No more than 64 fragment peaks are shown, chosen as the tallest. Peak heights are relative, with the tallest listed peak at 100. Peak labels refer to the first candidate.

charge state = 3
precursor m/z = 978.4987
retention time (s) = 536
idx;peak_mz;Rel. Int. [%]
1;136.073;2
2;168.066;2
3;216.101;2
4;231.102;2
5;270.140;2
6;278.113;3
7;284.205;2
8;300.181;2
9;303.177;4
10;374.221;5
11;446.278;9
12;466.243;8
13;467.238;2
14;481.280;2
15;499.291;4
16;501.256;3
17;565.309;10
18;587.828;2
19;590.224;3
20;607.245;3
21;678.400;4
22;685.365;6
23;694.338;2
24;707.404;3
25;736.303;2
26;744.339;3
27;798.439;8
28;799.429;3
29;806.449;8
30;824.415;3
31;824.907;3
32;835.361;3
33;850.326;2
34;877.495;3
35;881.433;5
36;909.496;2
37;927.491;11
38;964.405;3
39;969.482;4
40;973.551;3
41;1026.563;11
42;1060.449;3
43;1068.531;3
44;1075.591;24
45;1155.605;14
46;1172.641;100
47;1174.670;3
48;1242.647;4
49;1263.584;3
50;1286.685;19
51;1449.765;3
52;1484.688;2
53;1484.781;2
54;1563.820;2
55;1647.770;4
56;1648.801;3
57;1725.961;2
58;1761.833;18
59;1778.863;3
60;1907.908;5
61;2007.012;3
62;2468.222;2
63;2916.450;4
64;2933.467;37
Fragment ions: 303.177 is y2; 466.243 is y3; 565.309 is y4; 678.400 is y5; 806.449 is y6; 877.495 is y7; 1075.591 is y9; 1172.641 is y10; 1286.685 is y11; 1449.765 is y12; 1563.820 is y13; 1778.863 is y15; 1907.908 is y16; 2007.012 is y17; 1068.531 is y18++; 499.291 is b5; 685.365 is b6; 798.439 is b7; 927.491 is b8; 1026.563 is b9; 1155.605 is b10; 1242.647 is b11; 1647.770 is b14; 1761.833 is b15; 2468.222 is b22; 881.433 is y15-NH3++; 481.280 is b5-H2O; 909.496 is b8-H2O; 2933.467 is precursor; 278.113 is NY internal; 136.073 is imm. Y
Top hit: ALVSQWLEVESQNYNPPTAQIVYQR
Estimated confidence: 99%
Chemical formula: C132H201N35O41
Calculated monoisotopic mass: 2932.4719 Da
Bond coverage: 18 of 24
Observed mass: 2932.474 Da
Residues the ladder does not order: A1-Q5, P17-T18, Q24-R25

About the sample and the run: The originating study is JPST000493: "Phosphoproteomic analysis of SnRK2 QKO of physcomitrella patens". Sample details: organism: Physcomitrella patens. Enzyme: trypsin. The data come from TripleTOF 5600.